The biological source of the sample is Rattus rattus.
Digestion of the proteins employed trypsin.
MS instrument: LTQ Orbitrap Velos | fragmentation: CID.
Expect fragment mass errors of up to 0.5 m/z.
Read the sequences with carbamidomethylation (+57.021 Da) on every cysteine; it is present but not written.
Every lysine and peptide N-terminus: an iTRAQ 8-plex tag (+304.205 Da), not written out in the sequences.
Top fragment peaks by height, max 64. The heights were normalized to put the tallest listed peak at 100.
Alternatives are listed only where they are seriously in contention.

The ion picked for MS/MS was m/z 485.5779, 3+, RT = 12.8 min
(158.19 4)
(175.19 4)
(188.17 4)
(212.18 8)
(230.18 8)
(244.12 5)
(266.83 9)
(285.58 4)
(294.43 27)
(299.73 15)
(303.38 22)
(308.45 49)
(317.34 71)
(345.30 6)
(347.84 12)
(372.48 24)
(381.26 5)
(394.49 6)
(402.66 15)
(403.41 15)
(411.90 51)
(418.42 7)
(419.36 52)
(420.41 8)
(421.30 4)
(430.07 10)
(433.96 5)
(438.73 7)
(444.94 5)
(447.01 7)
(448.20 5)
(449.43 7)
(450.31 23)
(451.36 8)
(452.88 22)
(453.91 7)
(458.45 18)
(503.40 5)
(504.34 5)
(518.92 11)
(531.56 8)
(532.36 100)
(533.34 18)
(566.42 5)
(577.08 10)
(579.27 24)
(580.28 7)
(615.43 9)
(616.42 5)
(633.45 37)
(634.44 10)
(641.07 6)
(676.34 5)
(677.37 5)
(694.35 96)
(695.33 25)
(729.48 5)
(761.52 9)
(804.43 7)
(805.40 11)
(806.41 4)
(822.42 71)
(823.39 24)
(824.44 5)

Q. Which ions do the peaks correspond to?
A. 175.19 (y1), 303.38 (y2), 450.31 (y3), 579.27 (y4), 694.35 (y5), 347.84 (y5^2), 822.42 (y6), 411.90 (y6^2), 518.92 (y8^2), 419.36 (b1), 532.36 (b2), 633.45 (b3), 317.34 (b3^2), 761.52 (b4), 381.26 (b4^2), 503.40 (b6^2), 577.08 (b7^2), 641.07 (b8^2), 158.19 (y1-NH3), 676.34 (y5-H2O), 804.43 (y6-H2O), 805.40 (y6-NH3), 615.43 (b3-H2O), 372.48 (b4-H2O^2), 420.41 (b1 isotope), 451.36 (y3 isotope), 533.34 (b2 isotope), 580.28 (y4 isotope), 634.44 (b3 isotope), 695.33 (y5 isotope), 806.41 (y6-NH3 isotope), 823.39 (y6 isotope)

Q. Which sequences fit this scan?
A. NLTQDEM(ox)QR
Probability correct: 99%
Runners-up: -

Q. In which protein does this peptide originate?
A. Eukaryotic translation initiation factor 3 subunit A (Eif3a, Q1JU68, Rattus norvegicus), residues 309 to 317.